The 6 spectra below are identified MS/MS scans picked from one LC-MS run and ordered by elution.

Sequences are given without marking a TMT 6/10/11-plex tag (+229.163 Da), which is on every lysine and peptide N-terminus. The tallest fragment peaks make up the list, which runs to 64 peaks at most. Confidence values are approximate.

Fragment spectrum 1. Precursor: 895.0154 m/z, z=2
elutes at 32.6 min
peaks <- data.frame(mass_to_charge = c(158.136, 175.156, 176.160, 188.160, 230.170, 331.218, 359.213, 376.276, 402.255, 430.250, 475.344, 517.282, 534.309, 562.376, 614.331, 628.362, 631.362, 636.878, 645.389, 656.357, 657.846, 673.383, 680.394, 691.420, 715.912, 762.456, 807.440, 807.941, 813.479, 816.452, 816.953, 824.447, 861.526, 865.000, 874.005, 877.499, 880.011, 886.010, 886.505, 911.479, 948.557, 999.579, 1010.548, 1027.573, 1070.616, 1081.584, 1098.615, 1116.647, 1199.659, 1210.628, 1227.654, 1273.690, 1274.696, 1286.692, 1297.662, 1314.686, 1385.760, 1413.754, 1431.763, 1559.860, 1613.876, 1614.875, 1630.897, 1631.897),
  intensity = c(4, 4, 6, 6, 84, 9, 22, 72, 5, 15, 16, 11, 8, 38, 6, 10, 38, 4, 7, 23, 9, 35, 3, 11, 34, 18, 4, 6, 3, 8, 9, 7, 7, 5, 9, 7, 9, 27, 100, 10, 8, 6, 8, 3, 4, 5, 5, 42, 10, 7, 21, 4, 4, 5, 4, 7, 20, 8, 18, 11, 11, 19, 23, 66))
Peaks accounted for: 376.276 y1 | 475.344 y2 | 562.376 y3 | 691.420 y4 | 762.456 y5 | 861.526 y6 | 948.557 y7 | 1116.647 y9 | 636.878 y10 2+ | 680.394 y11 2+ | 715.912 y12 2+ | 359.213 b1 | 430.250 b2 | 517.282 b3 | 673.383 b4 | 1027.573 b8 | 1098.615 b9 | 1227.654 b10 | 614.331 b10 2+ | 1314.686 b11 | 657.846 b11 2+ | 1413.754 b12 | 628.362 y10-NH3 2+ | 656.357 b4-NH3 | 824.447 b6-NH3 | 911.479 b7-NH3 | 1010.548 b8-NH3 | 1081.584 b9-NH3 | 1210.628 b10-NH3 | 1297.662 b11-NH3 | 331.218 a1 | 402.255 a2 | 645.389 a4 | 999.579 a8 | 1070.616 a9 | 1199.659 a10 | 1286.692 a11 | 1385.760 a12 | 886.010 precursor-H2O 2+ | 886.505 precursor-NH3 2+ | 230.170 intact tag
Potential peptides: {"EASRPASVAESVK": "99%"}
Theoretical neutral mass: 1788.0147 Da; Precursor mass error: +0.9 ppm; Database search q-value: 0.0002; Protein match: Microtubule-associated protein futsch (futsch, Q9W596); Residues the ladder does not order: P5-A6

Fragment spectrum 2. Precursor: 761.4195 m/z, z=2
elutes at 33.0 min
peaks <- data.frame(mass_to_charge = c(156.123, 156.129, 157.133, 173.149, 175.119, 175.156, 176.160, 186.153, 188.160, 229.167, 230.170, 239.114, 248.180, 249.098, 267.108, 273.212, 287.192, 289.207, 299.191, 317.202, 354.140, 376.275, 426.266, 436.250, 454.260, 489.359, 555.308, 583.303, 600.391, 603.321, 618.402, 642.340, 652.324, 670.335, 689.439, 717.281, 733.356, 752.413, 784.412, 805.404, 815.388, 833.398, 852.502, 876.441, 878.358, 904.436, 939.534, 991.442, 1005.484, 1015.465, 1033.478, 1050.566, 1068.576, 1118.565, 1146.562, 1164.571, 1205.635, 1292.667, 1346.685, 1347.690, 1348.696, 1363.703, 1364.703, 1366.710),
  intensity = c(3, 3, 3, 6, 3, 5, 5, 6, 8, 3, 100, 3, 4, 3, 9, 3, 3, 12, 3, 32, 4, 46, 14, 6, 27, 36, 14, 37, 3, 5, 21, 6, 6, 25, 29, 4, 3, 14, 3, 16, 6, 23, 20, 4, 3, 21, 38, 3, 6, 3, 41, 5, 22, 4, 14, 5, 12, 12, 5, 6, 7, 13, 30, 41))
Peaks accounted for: 376.275 y1 | 489.359 y2 | 618.402 y3 | 689.439 y4 | 852.502 y5 | 939.534 y6 | 1068.576 y7 | 1205.635 y8 | 603.321 y8 2+ | 317.202 b1 | 454.260 b2 | 583.303 b3 | 670.335 b4 | 833.398 b5 | 904.436 b6 | 1033.478 b7 | 1146.562 b8 | 600.391 y3-H2O | 1050.566 y7-H2O | 436.250 b2-H2O | 652.324 b4-H2O | 815.388 b5-H2O | 1015.465 b7-H2O | 289.207 a1 | 426.266 a2 | 555.308 a3 | 642.340 a4 | 805.404 a5 | 876.441 a6 | 1005.484 a7 | 1118.565 a8 | 752.413 precursor-H2O 2+ | 239.114 int. HE-CO | 249.098 int. HE-H2O | 267.108 int. HE | 354.140 int. HES | 230.170 intact tag
Potential peptides: {"SHESYAELK": "99%"}
Theoretical neutral mass: 1520.8241 Da; Precursor mass error: +0.3 ppm; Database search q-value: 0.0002; Residues the ladder does not order: none

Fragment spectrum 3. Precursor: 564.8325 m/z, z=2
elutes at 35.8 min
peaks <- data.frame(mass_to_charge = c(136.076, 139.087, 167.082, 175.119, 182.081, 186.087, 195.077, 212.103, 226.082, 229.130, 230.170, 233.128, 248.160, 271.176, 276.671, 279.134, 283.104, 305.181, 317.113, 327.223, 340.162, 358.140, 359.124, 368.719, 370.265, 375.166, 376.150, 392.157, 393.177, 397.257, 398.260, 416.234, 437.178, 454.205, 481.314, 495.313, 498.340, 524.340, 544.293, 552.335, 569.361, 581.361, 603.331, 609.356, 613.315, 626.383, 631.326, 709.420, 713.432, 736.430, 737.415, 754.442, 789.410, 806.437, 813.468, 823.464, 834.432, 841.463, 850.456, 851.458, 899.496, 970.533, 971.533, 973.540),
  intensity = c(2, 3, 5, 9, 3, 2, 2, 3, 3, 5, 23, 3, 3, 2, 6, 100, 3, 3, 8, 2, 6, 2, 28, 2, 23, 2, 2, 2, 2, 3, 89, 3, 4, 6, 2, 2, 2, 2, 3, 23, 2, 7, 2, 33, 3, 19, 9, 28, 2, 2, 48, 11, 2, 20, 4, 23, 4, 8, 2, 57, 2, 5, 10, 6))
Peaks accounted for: 175.119 y1 | 498.340 y4 | 713.432 y6 | 416.234 b2 | 544.293 b3 | 631.326 b4 | 841.463 b6 | 271.176 y2-NH3 | 481.314 y4-NH3 | 613.315 b4-H2O | 603.331 a4 | 813.468 a6 | 230.170 intact tag
Potential peptides: {"GEQSPLIR": "90%"}
Theoretical neutral mass: 1127.6502 Da; Precursor mass error: +0.3 ppm; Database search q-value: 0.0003; Protein match: ALG1, chitobiosyldiphosphodolichol beta-mannosyltransferase (Alg1, Q9VEE9); Residues the ladder does not order: G1-E2, P5-L6

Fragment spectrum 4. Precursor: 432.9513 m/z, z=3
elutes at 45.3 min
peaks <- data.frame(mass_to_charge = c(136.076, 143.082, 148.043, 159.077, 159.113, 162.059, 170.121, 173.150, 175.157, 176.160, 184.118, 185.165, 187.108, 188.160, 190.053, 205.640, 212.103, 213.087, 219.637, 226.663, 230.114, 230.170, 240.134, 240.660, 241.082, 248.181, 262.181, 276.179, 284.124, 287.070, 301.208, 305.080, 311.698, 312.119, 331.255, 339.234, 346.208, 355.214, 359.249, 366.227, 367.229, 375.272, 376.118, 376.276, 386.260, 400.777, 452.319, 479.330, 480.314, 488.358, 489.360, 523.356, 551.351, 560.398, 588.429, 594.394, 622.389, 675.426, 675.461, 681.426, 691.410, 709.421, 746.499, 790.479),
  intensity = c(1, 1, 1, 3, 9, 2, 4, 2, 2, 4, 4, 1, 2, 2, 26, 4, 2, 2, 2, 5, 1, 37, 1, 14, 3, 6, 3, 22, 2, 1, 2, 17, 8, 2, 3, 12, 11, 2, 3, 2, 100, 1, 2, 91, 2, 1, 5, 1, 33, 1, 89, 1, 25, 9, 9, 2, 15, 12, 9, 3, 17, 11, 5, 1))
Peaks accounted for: 376.276 y1 | 489.360 y2 | 588.429 y3 | 675.461 y4 | 746.499 y5 | 367.229 b1 | 184.118 b1 2+ | 480.314 b2 | 240.660 b2 2+ | 551.351 b3 | 276.179 b3 2+ | 622.389 b4 | 311.698 b4 2+ | 709.421 b5 | 355.214 b5 2+ | 359.249 y1-NH3 | 691.410 b5-H2O | 346.208 b5-H2O 2+ | 790.479 b6-H2O | 339.234 a1 | 452.319 a2 | 523.356 a3 | 594.394 a4 | 681.426 a5 | 143.082 int. AA | 159.077 int. AS | 159.113 int. SV-CO | 187.108 int. SV | 212.103 int. AAS-H2O | 230.114 int. AAS | 230.170 intact tag
Potential peptides: {"HIAASVLK": "99%"}
Theoretical neutral mass: 1295.8331 Da; Precursor mass error: -0.8 ppm; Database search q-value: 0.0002; Protein match: Coenzyme Q8 (Coq8, Q9VYI6); Residues the ladder does not order: none

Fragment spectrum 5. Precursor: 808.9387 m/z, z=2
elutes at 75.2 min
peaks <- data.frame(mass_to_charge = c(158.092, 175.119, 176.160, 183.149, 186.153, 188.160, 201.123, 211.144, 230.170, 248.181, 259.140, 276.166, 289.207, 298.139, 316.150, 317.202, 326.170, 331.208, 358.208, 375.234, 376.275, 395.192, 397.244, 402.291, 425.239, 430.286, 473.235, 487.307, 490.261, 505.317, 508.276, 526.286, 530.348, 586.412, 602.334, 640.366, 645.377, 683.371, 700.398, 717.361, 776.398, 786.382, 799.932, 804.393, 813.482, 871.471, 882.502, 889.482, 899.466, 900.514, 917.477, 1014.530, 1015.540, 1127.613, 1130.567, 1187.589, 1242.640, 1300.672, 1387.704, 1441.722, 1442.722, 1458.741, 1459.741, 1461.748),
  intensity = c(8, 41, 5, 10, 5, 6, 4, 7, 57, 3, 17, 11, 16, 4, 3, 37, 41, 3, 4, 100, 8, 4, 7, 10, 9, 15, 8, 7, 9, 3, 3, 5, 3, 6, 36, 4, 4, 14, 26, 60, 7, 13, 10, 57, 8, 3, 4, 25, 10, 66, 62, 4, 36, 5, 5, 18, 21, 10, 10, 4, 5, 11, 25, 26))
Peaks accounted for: 175.119 y1 | 276.166 y2 | 375.234 y3 | 490.261 y4 | 700.398 y6 | 813.482 y7 | 900.514 y8 | 1015.540 y9 | 508.276 y9 2+ | 1130.567 y10 | 1187.589 y11 | 1300.672 y12 | 317.202 b1 | 430.286 b2 | 487.307 b3 | 602.334 b4 | 717.361 b5 | 804.393 b6 | 917.477 b7 | 1014.530 b8 | 1127.613 b9 | 1242.640 b10 | 158.092 y1-NH3 | 259.140 y2-NH3 | 358.208 y3-NH3 | 473.235 y4-NH3 | 683.371 y6-NH3 | 882.502 y8-H2O | 786.382 b6-H2O | 899.466 b7-H2O | 289.207 a1 | 402.291 a2 | 776.398 a6 | 889.482 a7 | 799.932 precursor-H2O 2+ | 183.149 int. LP-CO | 201.123 int. SL | 211.144 int. LP | 298.139 int. DSL-H2O | 316.150 int. DSL | 326.170 int. PID | 425.239 int. PIDV | 526.286 int. PIDVT | 230.170 intact tag
Potential peptides: {"SLGDDSLPIDVTR": "99%"}
Theoretical neutral mass: 1615.8620 Da; Precursor mass error: +0.5 ppm; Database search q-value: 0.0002; Protein match: Ankyrin 2, isoform U (Ank2, M9MRX4); Residues the ladder does not order: none

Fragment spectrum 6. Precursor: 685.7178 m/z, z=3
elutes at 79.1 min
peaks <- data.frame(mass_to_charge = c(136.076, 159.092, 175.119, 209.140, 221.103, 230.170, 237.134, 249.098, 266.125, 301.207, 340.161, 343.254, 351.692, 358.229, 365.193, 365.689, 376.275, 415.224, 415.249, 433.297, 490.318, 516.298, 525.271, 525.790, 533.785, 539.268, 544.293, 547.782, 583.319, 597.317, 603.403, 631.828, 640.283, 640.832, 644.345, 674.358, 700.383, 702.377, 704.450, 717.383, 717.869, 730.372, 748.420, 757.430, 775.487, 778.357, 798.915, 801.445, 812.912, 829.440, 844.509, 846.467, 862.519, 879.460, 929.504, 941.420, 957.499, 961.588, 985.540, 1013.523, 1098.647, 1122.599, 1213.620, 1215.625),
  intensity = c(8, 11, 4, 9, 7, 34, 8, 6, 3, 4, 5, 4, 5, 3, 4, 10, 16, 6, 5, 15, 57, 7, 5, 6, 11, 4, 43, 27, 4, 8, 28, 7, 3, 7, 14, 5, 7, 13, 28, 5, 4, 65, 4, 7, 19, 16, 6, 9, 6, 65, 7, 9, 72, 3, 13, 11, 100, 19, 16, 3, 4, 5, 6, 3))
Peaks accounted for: 376.275 y1 | 433.297 y2 | 490.318 y3 | 603.403 y4 | 704.450 y5 | 775.487 y6 | 862.519 y7 | 961.588 y8 | 1098.647 y9 | 301.207 b1 | 415.249 b2 | 544.293 b3 | 730.372 b4 | 829.440 b5 | 957.499 b6 | 547.782 b7 2+ | 597.317 b8 2+ | 640.832 b9 2+ | 844.509 y7-H2O | 539.268 b7-NH3 2+ | 631.828 b9-H2O 2+ | 717.869 b11-H2O 2+ | 516.298 a3 | 702.377 a4 | 801.445 a5 | 929.504 a6 | 209.140 int. HV-CO | 237.134 int. HV | 266.125 int. QH | 365.193 int. VQH | 159.092 Imm-W | 230.170 intact tag
Potential peptides: {"ANEWVQHVSATLGGK": "99%"}
Theoretical neutral mass: 2054.1315 Da; Precursor mass error: +0.0 ppm; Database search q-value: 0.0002; Protein match: Alanine--tRNA ligase, cytoplasmic (AlaRS, Q9VLM8); Residues the ladder does not order: none

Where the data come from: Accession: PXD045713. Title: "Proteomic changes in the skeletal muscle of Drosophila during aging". The sample was prepared from Drosophila melanogaster. The protein sample was treated with trypsin for digestion. Spectra from Orbitrap Fusion, fragmentation method HCD.